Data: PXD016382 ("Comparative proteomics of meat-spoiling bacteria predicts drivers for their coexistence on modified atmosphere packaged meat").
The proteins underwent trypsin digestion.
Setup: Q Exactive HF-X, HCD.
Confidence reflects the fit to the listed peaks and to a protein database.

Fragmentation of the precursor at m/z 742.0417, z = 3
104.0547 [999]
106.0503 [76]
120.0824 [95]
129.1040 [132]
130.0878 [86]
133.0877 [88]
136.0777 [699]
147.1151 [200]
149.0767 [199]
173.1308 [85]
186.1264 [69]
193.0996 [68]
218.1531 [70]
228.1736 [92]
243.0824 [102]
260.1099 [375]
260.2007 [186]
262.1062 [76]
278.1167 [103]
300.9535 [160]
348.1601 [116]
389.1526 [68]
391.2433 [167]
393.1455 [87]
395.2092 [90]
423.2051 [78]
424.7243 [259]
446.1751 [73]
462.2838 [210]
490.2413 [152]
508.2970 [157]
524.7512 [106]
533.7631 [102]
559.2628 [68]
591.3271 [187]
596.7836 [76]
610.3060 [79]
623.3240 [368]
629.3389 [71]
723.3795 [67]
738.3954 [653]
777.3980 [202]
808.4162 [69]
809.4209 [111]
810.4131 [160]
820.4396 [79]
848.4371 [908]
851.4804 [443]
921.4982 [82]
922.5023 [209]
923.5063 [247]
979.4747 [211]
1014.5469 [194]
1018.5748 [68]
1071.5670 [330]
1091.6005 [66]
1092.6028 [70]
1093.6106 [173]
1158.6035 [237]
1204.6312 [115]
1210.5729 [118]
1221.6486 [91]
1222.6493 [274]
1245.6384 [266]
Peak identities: 147.1151 is y1 +K, 260.2007 is y2 +L, 391.2433 is y3 +M, 462.2838 is y4 +A, 591.3271 is y5 +E, 738.3954 is y6 +F, 851.4804 is y7 +L, 1014.5469 is y8 +Y, 1071.5670 is y9 +G, 1158.6035 is y10 +S, 1245.6384 is y11 +S, 395.2092 is b4, 508.2970 is b5 +I, 623.3240 is b6 +D, 777.3980 is b8 +PG, 848.4371 is b9 +A, 424.7243 is b9++, 979.4747 is b10 +M, 490.2413 is b10++, 533.7631 is b11++ +S, 1210.5729 is b13 +SG, 129.1040 is y1-H2O, 130.0878 is y1-NH3, 524.7512 is b11-H2O++, 596.7836 is b13-H2O++, 173.1308 is a2, 820.4396 is a9, 260.1099 is GAM internal, 348.1601 is FEA internal, 423.2051 is GHID internal, 104.0547 is immonium M, 120.0824 is immonium F, 136.0777 is immonium Y
Putative peptide: SIGHIDPGAMSSGYLFEAMLK
Match probability: 0.99
Other candidates: none
Elemental formula: C99H154N24O30S2
Calculated monoisotopic mass: 2223.0704 Da
Mass error: +14.8 ppm
Intensity explained: 72%
Bond coverage: 16 of 20
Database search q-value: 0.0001
Protein: phosphoenolpyruvate--glycerone phosphotransferase (dhaL, A0A2R8A430)
Protein positions: 168-188
Order taken from the database: S1-H4, P7-G8